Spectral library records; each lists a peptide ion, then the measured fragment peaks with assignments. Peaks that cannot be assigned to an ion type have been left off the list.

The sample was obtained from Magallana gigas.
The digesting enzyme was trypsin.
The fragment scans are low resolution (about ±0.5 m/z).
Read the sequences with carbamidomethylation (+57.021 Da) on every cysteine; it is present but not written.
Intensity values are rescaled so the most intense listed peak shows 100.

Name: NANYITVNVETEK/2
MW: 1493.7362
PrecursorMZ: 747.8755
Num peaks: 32
300.3 7 b3
377.3 8 y3
446.3 5 b4-NH3
463.3 31 b4
464.3 5 b4 isotope
506.3 13 y4
548.3 6 a5
559.3 16 b5-NH3
576.3 24 b5
577.2 6 b5 isotope
655.5 14 y11^2
660.4 6 b6-NH3
677.4 8 b6
691.0 5 y12^2
719.4 55 y6
720.4 15 y6 isotope
738.8 35 prec-H2O^2
759.4 12 b7-NH3
776.4 7 b7
818.5 33 y7
819.6 19 y7 isotope
919.5 100 y8
920.6 31 y8 isotope
989.5 9 b9
1032.6 71 y9
1033.5 22 y9 isotope
1118.6 8 b10
1119.6 6 b10 isotope
1195.6 27 y10
1196.6 11 y10 isotope
1309.7 13 y11
1310.7 7 y11 isotope
Chance of being right: 99%

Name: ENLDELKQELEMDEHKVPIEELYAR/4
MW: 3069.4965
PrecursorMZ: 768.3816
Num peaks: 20
409.3 30 y3
522.2 30 y4
577.5 67 y14^3
609.5 27 y10^2
651.2 66 y5
678.1 41 y11^2
742.5 29 y12^2
780.4 73 y6
781.4 29 y6 isotope
800.0 32 y13^2
824.4 62 y20^3 or b7-H2O
865.6 68 y14^2
893.5 25 y7
905.6 100 y22^3
927.4 22 b15^2
930.1 81 y15^2
943.4 51 y23^3
986.7 44 y16^2
990.4 65 y8
1041.1 52 b17^2
Chance of being right: 99%

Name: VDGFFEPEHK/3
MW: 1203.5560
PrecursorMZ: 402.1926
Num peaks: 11
215.1 12 b2
256.0 16 y4^2
369.5 22 y9^3
393.5 19 y6^2
419.2 2 b4
495.9 93 y8^2
510.2 17 y4
511.3 3 y4 isotope
544.5 21 y9-H2O^2
553.3 100 y9^2
566.3 5 b5
Chance of being right: 99%

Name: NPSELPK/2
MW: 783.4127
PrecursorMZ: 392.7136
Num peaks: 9
195.0 4 b2-NH3
212.1 6 b2
244.3 12 y2
335.9 47 y6^2
383.6 100 prec-H2O^2
486.3 5 y4
541.2 4 b5
573.3 13 y5
670.4 3 y6
Chance of being right: 95%